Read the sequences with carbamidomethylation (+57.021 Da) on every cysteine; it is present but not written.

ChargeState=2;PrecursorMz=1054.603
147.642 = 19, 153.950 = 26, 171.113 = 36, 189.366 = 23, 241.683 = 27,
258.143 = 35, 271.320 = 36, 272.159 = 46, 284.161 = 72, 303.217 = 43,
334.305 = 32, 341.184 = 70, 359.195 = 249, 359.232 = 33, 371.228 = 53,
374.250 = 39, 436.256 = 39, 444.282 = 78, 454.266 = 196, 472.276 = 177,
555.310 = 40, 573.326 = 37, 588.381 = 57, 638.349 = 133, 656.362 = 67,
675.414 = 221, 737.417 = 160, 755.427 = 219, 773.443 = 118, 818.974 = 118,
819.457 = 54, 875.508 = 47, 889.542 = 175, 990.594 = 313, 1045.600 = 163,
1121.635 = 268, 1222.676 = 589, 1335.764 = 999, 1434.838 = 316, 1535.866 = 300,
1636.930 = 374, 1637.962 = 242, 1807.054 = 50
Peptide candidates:
* TSLGITTVLTMTTLSTIARK (secure, 99%)
Theoretical neutral mass: 2107.1922 Da | Observed mass: 2107.191 Da | Stretches of unproven order: T1-L3, T13-L14, T16-I17, R19-K20
Annotation: 303.217: y2 +RK; 374.250: y3 +A; 588.381: y5 +TI; 675.414: y6 +S; 889.542: y8 +TL; 990.594: y9 +T; 1121.635: y10 +M; 1222.676: y11 +T; 1335.764: y12 +L; 1434.838: y13 +V; 1535.866: y14 +T; 1636.930: y15 +T; 818.974: y15^2; 875.508: y16^2 +I; 1807.054: y17 +G; 359.195: b4; 472.276: b5 +I; 573.326: b6 +T; 773.443: b8 +TV; 284.161: b3-18; 341.184: b4-18; 454.266: b5-18; 555.310: b6-18; 656.362: b7-18; 755.427: b8-18; 444.282: a5; 1045.600: precursor-18^2; 171.113: int(LG); 258.143: int(SLG); 272.159: int(GIT); 371.228: int(SLGI)

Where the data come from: The specimen is from Homo sapiens. The sample was digested using trypsin. The spectra were recorded with HCD fragmentation.